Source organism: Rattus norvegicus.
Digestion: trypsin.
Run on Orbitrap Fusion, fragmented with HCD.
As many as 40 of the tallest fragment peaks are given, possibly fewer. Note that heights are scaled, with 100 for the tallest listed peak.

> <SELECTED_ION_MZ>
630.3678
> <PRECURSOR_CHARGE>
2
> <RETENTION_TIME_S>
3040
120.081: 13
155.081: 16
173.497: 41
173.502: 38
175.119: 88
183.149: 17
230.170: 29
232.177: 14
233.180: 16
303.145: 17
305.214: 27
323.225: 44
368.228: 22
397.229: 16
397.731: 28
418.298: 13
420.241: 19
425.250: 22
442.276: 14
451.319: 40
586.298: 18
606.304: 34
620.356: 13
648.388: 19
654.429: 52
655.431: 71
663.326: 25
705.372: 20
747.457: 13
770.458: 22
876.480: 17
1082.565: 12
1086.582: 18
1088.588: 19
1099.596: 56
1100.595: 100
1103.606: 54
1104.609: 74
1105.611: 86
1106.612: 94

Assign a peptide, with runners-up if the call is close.
[TMTpro]-GEDVLGPLR
Conf.: 0.99

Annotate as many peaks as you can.
175.119 y1; 654.429 y6; 606.304 b3; 305.214 tag ion; 425.250 y4-NH3; 368.228 y3-NH3; 705.372 b4; 442.276 y4

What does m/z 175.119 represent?
The peak at m/z 175.119 comes from y1, that is, the last residue (R), charge 1+.

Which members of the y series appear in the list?
y1, y4 and y6.

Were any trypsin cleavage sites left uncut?
The peptide contains none.

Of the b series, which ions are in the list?
b3 and b4.